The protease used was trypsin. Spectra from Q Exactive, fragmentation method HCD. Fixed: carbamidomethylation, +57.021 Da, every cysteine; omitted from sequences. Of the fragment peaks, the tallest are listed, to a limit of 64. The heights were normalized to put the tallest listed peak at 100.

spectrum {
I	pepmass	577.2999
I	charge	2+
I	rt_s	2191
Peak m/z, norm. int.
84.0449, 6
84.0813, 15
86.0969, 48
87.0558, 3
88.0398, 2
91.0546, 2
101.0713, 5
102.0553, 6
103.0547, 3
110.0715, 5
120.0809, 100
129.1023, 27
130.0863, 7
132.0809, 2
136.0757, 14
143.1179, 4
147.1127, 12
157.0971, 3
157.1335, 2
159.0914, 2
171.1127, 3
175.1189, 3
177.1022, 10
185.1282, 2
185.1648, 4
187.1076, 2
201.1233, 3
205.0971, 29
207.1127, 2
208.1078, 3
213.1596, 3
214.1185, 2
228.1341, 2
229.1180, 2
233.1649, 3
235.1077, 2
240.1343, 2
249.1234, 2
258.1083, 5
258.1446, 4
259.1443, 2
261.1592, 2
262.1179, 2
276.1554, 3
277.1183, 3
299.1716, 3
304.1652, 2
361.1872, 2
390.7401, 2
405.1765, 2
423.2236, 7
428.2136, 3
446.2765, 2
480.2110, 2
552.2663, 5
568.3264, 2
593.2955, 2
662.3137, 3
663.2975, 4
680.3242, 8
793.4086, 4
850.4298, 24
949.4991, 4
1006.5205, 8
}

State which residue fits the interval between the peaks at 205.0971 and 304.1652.
The match is valine (V): gap 99.0681, residue mass 99.0684.

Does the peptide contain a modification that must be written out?
Yes, the peptide bears deamidation on Q9.

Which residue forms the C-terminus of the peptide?
Residue: lysine (K).

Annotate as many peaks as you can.
mz,ion
147.1127,y(1)
276.1554,y(2)
423.2236,y(3)
552.2663,y(4)
680.3242,y(5)
793.4086,y(6)
850.4298,y(7)
949.4991,y(8)
1006.5205,y(9)
205.0971,b(2)
304.1652,b(3)
361.1872,b(4)
129.1023,y(1)-H2O
130.0863,y(1)-NH3
258.1446,y(2)-H2O
662.3137,y(5)-H2O
663.2975,y(5)-NH3
177.1022,a(2)
143.1179,internal GI-CO
157.0971,internal GV
171.1127,internal GI
214.1185,internal GVG
249.1234,internal EF-CO
258.1083,internal QE
277.1183,internal EF
299.1716,internal GIQ
405.1765,internal QEF
428.2136,internal GIQE
84.0449,imm(E-H2O)
84.0813,imm(K-NH3)
86.0969,imm(L/I)
101.0713,imm(Q)
102.0553,imm(E)
120.0809,imm(F)

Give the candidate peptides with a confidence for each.
FGVGIQEFQ[+0.9840]K
Probability: 99%

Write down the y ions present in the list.
y1, y2, y3, y4, y5, y6, y7, y8 and y9.

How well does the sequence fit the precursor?
The mass error is +3.2 ppm, as the calculated m/z is 577.2980.